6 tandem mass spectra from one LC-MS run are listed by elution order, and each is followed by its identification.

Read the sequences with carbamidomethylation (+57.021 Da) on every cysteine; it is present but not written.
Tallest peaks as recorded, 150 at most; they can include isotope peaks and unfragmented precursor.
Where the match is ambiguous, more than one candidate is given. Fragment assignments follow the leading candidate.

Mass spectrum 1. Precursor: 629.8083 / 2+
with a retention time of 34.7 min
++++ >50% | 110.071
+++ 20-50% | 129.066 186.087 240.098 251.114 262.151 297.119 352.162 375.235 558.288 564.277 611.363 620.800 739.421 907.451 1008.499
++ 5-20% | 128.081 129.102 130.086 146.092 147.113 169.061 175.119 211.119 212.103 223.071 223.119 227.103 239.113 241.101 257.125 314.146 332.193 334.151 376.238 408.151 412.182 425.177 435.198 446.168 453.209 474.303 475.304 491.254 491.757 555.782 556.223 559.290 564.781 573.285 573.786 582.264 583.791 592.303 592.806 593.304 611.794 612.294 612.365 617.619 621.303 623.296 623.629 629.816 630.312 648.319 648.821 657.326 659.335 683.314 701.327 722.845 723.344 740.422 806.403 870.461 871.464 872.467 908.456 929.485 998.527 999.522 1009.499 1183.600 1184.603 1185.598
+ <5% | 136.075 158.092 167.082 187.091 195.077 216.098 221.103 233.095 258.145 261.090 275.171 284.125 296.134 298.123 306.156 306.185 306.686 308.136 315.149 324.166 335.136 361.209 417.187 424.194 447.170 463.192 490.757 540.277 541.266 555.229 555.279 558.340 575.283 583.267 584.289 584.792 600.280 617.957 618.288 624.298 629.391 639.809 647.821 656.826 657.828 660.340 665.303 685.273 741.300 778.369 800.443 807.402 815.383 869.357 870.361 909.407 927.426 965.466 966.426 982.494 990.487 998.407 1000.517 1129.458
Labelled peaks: [(110.071, "immonium H"), (129.102, "y1-H2O"), (130.086, "y1-NH3"), (147.113, "y1"), (158.092, "internal GQ-CO"), (186.087, "internal GQ"), (187.091, "internal GQ isotope"), (211.119, "internal HT-CO"), (221.103, "internal HT-H2O"), (223.119, "a2"), (227.103, "internal PE"), (239.113, "internal HT"), (251.114, "b2"), (258.145, "y2-NH3"), (275.171, "y2"), (284.125, "internal PEG"), (324.166, "a3"), (332.193, "y3"), (334.151, "b3-H2O"), (352.162, "b3"), (412.182, "internal PEGQ"), (435.198, "b4-H2O"), (453.209, "b4"), (540.277, "y5-H2O"), (541.266, "y5-NH3"), (558.288, "y5"), (559.290, "y5 isotope"), (564.277, "y10-H2O++"), (564.781, "y10-H2O++ isotope"), (573.285, "y10++"), (573.786, "y10++ isotope"), (582.264, "b5-H2O"), (583.267, "b5-H2O isotope"), (600.280, "b5"), (620.800, "parent-H2O++"), (621.303, "parent-H2O++ isotope"), (659.335, "y6"), (660.340, "y6 isotope"), (683.314, "b6-H2O"), (701.327, "b6"), (806.403, "y7"), (807.402, "y7 isotope"), (907.451, "y8"), (908.456, "y8 isotope"), (909.407, "b8-H2O"), (927.426, "b8"), (966.426, "b9-H2O"), (990.487, "y9-H2O"), (1008.499, "y9"), (1009.499, "y9 isotope")]
Putative peptide: (+42.01)-AHTTFTPEGQK
How sure: 0.99
Close rivals: none found
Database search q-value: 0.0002 | Observed mass: 1257.602 Da

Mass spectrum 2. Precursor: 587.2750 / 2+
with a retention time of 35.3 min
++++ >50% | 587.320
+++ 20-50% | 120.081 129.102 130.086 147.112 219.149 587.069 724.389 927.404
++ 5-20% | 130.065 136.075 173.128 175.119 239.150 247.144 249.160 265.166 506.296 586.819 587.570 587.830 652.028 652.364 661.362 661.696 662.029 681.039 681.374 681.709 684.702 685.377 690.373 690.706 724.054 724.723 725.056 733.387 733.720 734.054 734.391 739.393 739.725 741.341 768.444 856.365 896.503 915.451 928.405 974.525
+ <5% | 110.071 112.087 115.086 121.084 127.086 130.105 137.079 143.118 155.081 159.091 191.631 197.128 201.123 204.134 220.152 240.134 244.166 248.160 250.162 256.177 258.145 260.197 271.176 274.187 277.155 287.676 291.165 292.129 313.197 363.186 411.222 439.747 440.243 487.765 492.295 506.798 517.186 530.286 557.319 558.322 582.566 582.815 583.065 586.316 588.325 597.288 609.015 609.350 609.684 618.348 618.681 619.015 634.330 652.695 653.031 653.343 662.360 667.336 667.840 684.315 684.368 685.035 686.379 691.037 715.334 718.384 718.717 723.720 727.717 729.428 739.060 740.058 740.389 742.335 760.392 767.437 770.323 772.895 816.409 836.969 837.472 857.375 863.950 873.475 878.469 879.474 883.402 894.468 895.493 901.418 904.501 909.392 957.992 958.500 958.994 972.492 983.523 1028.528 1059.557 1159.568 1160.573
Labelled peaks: [(120.081, "immonium F"), (121.084, "immonium F isotope"), (129.102, "y1-H2O"), (130.086, "y1-NH3"), (130.105, "y1-H2O isotope"), (136.075, "immonium Y"), (137.079, "immonium Y isotope"), (147.112, "y1"), (219.149, "a2"), (220.152, "a2 isotope"), (247.144, "b2"), (248.160, "y2"), (411.222, "y3"), (597.288, "y5"), (684.315, "y6"), (741.341, "y7"), (856.365, "y8"), (857.375, "y8 isotope"), (909.392, "y9-H2O"), (927.404, "y9"), (928.405, "y9 isotope")]
Putative peptide: FVADGSGEYTK
How sure: 0.99
Close rivals: none found
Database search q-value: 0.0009 | Observed mass: 1172.535 Da

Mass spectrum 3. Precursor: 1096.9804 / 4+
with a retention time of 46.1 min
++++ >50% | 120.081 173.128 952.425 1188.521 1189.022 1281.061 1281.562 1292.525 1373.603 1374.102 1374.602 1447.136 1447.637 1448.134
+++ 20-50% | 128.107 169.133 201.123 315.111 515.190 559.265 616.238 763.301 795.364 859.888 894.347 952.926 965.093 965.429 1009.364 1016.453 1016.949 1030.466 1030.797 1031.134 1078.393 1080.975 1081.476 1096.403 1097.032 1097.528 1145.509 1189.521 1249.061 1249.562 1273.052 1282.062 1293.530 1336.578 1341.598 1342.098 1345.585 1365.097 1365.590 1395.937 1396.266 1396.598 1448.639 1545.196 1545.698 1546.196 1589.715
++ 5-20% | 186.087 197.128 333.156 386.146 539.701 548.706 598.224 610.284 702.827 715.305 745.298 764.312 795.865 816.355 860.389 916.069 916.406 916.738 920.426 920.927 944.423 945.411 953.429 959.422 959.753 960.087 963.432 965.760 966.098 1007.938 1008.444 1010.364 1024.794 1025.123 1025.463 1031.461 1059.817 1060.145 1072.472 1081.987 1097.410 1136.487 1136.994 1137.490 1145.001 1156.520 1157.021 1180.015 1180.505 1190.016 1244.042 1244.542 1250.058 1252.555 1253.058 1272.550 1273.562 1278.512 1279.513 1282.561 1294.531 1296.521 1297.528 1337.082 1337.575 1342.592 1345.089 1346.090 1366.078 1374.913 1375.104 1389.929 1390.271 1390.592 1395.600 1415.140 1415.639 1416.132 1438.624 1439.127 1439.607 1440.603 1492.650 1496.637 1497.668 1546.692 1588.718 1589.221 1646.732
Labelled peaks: [(120.081, "immonium F"), (169.133, "internal PV-CO"), (173.128, "a2"), (186.087, "internal GQ"), (197.128, "internal PV"), (201.123, "b2"), (315.111, "internal PGC"), (333.156, "internal FGQ"), (386.146, "internal PGCA"), (515.190, "internal PGCAE"), (559.265, "y4"), (610.284, "y10++"), (616.238, "internal PGCAET"), (702.827, "y12++"), (715.305, "b7"), (795.364, "y14++"), (795.865, "y14++ isotope"), (816.355, "b8"), (859.888, "y15++"), (860.389, "y15++ isotope"), (916.069, "y25+++"), (916.406, "y25+++ isotope"), (916.738, "y25+++ 2nd isotope"), (920.426, "y17-CH4SO++"), (920.927, "y17-CH4SO++ isotope"), (945.411, "b9-H2O"), (952.425, "y17++"), (952.926, "y17++ isotope"), (953.429, "y17++ 2nd isotope"), (963.432, "b9"), (965.093, "y26+++"), (965.429, "y26+++ isotope"), (965.760, "y26+++ 2nd isotope"), (966.098, "y26+++ 3rd isotope"), (1007.938, "y18-NH3++"), (1008.444, "y18-NH3++ isotope"), (1016.453, "y18++"), (1016.949, "y18++ isotope"), (1030.466, "y28+++"), (1030.797, "y28+++ isotope"), (1031.134, "y28+++ 2nd isotope"), (1031.461, "y28+++ 3rd isotope"), (1072.472, "y19-NH3++"), (1080.975, "y19++"), (1081.476, "y19++ isotope"), (1081.987, "y19++ 2nd isotope"), (1136.487, "y20-NH3++"), (1136.994, "y20-NH3++ isotope"), (1137.490, "y20-NH3++ 2nd isotope"), (1145.001, "y20++"), (1145.509, "y20++ isotope"), (1156.520, "y21-CH4SO++"), (1157.021, "y21-CH4SO++ isotope"), (1180.015, "y21-NH3++"), (1188.521, "y21++"), (1189.022, "y21++ isotope"), (1189.521, "y21++ 2nd isotope"), (1190.016, "y21++ 3rd isotope"), (1244.042, "y22-NH3++"), (1244.542, "y22-NH3++ isotope"), (1249.061, "y23-CH4SO++"), (1249.562, "y23-CH4SO++ isotope"), (1250.058, "y23-CH4SO++ 2nd isotope"), (1252.555, "y22++"), (1253.058, "y22++ isotope"), (1272.550, "y23-NH3++"), (1273.052, "y23-NH3++ isotope"), (1273.562, "y23-NH3++ 2nd isotope"), (1278.512, "b12-H2O"), (1279.513, "b12-H2O isotope"), (1281.061, "y23++"), (1281.562, "y23++ isotope"), (1282.062, "y23++ 2nd isotope"), (1282.561, "y23++ 3rd isotope"), (1296.521, "b12"), (1297.528, "b12 isotope"), (1336.578, "y24-NH3++"), (1337.082, "y24-NH3++ isotope"), (1337.575, "y24-NH3++ 2nd isotope"), (1341.598, "y25-CH4SO++"), (1342.098, "y25-CH4SO++ isotope"), (1342.592, "y25-CH4SO++ 2nd isotope"), (1345.089, "y24++"), (1345.585, "y24++ isotope"), (1346.090, "y24++ 2nd isotope"), (1365.097, "y25-NH3++"), (1365.590, "y25-NH3++ isotope"), (1373.603, "y25++"), (1374.102, "y25++ isotope"), (1374.602, "y25++ 2nd isotope"), (1375.104, "y25++ 3rd isotope"), (1395.600, "y38+++"), (1395.937, "y38+++ isotope"), (1396.266, "y38+++ 2nd isotope"), (1396.598, "y38+++ 3rd isotope"), (1415.140, "y26-CH4SO++"), (1415.639, "y26-CH4SO++ isotope"), (1416.132, "y26-CH4SO++ 2nd isotope"), (1438.624, "y26-NH3++"), (1439.127, "y26-NH3++ isotope"), (1447.136, "y26++"), (1447.637, "y26++ isotope"), (1448.134, "y26++ 2nd isotope"), (1448.639, "y26++ 3rd isotope"), (1492.650, "b14"), (1545.196, "y28++"), (1545.698, "y28++ isotope"), (1546.196, "y28++ 2nd isotope"), (1546.692, "y28++ 3rd isotope"), (1588.718, "y29++"), (1589.221, "y29++ isotope"), (1589.715, "y29++ 2nd isotope")]
Putative peptide: VTPGCAETFMDSPVFGQGQSQEQGQEGQGQGQGFRDM(+15.99)HQK
How sure: 0.99
Close rivals: none found
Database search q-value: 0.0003 | Observed mass: 4383.892 Da

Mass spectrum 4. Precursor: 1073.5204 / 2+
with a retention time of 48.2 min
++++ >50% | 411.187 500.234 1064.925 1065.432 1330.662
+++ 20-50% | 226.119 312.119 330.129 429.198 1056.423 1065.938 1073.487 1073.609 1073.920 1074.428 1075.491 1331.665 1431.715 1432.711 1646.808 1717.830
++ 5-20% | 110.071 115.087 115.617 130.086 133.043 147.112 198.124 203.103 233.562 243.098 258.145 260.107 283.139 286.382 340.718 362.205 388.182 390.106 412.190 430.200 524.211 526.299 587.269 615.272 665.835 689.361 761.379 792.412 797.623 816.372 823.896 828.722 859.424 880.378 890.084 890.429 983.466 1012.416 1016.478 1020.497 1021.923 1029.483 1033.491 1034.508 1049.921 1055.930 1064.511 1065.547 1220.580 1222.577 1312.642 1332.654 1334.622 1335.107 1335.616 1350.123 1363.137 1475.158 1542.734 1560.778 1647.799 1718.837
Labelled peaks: [(110.071, "immonium H"), (130.086, "y1-NH3"), (147.112, "y1"), (243.098, "b2"), (258.145, "y2-H2O"), (312.119, "b3-H2O"), (330.129, "b3"), (388.182, "internal ASQT"), (411.187, "b4-H2O"), (412.190, "b4-H2O isotope"), (429.198, "b4"), (430.200, "b4 isotope"), (500.234, "b5"), (526.299, "y4"), (587.269, "b6"), (665.835, "y11++"), (689.361, "y5"), (816.372, "b8"), (823.896, "y14++"), (859.424, "y15++"), (1016.478, "y8-NH3"), (1033.491, "y8"), (1064.511, "parent-H2O++"), (1312.642, "y11-H2O"), (1330.662, "y11"), (1331.665, "y11 isotope"), (1431.715, "y12"), (1432.711, "y12 isotope"), (1542.734, "y13-NH3"), (1646.808, "y14"), (1647.799, "y14 isotope"), (1717.830, "y15"), (1718.837, "y15 isotope")]
Putative peptide: (+42.01)-AESVASQTPSLSEQYHLEK
How sure: 0.99
Close rivals: none found
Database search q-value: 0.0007 | Observed mass: 2145.026 Da

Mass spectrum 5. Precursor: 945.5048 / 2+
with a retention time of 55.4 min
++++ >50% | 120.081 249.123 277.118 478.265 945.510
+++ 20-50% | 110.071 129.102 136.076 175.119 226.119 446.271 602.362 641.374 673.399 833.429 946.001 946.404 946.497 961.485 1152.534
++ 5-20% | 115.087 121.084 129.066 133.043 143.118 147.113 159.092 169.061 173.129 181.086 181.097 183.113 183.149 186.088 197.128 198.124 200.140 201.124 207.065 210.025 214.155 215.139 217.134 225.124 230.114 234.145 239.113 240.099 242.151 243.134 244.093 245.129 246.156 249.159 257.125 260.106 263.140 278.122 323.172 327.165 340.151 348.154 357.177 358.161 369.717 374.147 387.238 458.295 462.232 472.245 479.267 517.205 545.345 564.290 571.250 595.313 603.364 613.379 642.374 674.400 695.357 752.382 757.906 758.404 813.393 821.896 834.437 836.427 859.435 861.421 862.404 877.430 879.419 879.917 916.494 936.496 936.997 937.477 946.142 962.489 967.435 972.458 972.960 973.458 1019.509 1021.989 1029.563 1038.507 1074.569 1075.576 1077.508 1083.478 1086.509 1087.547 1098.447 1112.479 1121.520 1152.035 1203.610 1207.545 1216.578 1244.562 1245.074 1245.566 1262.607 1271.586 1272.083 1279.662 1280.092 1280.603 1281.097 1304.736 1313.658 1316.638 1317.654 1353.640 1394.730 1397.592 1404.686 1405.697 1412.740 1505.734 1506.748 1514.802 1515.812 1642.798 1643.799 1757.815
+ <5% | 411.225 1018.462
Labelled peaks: [(110.071, "immonium H"), (120.081, "immonium F"), (121.084, "immonium F isotope"), (129.102, "y1-H2O"), (147.113, "y1"), (215.139, "a2"), (225.124, "b2-H2O"), (234.145, "y2"), (243.134, "b2"), (340.151, "b3-H2O"), (358.161, "b3"), (478.265, "y4"), (479.267, "y4 isotope"), (916.494, "y8"), (936.496, "parent-H2O++"), (936.997, "parent-H2O++ isotope"), (1029.563, "y9"), (1304.736, "y11"), (1394.730, "b12-H2O"), (1412.740, "b12")]
Putative peptide: ELDLDKFITHTVPFSK
How sure: 0.99
Close rivals: none found
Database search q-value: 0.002 | Observed mass: 1888.995 Da
Apparently also in the isolation window: FEAGQMEVWDHTSNELQCAGVTVAR, charge 3, m/z 945.76; its peaks: y1 175.119, y2 246.156, b2 277.118, b3 348.154, y4 446.271, y6 602.362, y7 673.399, y8 833.429, y9 961.485, y10 1074.569, y11 1203.610, y12 1317.654, y13 1404.686, y14 1505.734, y15 1642.798, y16 1757.815

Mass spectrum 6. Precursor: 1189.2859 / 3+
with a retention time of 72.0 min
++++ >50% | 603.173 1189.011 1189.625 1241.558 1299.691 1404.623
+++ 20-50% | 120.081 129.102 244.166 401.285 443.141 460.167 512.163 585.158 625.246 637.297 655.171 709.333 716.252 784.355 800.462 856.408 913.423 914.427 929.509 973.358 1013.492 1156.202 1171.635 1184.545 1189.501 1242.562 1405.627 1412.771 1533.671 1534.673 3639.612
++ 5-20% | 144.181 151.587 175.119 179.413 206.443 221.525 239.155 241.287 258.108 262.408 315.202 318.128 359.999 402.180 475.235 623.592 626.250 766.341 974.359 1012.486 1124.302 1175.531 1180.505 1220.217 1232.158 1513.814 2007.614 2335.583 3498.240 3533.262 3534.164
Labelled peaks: [(120.081, "immonium F"), (175.119, "y1"), (315.202, "y5++"), (401.285, "y3"), (637.297, "b6-H2O"), (766.341, "b7-H2O"), (784.355, "b7"), (800.462, "y7"), (929.509, "y8"), (1171.635, "y10"), (1299.691, "y11"), (1412.771, "y12"), (1513.814, "y13")]
Putative peptide: TTFSAFEPSYSLPNNVALLTLQELENGEVLLR
How sure: 0.90
Close rivals: none found
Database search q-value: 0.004 | Observed mass: 3564.836 Da

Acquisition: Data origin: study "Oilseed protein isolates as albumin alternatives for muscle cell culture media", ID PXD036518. Conditions of this sample: organism: Brassica napus; material: rapeseed protein isolate; extract: alkaline extraction, acid precipitation, soluble at pH 7.2, ultrafiltration 3 kDa. Proteins were cut into peptides with trypsin. Data were collected with HCD fragmentation on Orbitrap Exploris 480.